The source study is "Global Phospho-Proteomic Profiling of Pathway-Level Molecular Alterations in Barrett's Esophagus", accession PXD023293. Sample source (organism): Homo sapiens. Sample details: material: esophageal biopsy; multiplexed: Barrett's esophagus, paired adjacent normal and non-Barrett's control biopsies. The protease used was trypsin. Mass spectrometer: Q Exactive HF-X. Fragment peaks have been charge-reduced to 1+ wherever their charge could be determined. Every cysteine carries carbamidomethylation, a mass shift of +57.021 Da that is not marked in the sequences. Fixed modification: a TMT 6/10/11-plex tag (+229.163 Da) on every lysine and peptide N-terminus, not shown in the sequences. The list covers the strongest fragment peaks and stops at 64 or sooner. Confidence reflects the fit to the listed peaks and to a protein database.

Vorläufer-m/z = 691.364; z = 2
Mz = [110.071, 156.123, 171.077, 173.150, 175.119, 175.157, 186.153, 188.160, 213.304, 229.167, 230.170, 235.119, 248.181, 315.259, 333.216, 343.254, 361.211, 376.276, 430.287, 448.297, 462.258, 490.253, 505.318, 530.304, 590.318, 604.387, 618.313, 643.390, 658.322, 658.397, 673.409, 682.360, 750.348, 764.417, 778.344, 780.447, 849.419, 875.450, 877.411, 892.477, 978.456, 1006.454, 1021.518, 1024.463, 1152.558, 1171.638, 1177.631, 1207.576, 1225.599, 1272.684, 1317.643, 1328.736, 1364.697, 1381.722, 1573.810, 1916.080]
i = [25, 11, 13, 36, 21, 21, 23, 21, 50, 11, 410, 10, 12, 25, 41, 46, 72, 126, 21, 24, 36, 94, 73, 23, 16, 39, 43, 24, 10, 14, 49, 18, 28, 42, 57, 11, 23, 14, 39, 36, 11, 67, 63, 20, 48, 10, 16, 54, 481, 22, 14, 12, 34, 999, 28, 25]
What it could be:
- MEQCVEK (99%)
Elemental formula: C52[13C]8H102N12[15N]2O18S2
Monoisotopic mass: 1380.7147 Da
Explained intensity: 65%
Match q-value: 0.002
Order taken from the database: none
Peak labels:
  1381.722 parent
  230.170 cleaved tag
  376.276 y1
  490.253 b2
  505.318 y2
  361.211 b1
  1006.454 b6
  1021.518 y6
  778.344 b4
  618.313 b3
  764.417 y4
  333.216 a1
  877.411 b5
  604.387 y3
  462.258 a2
  892.477 y5
  750.348 a4
  849.419 a5
  682.360 parent-18^2+
  590.318 a3
  875.450 y5-17
  978.456 a6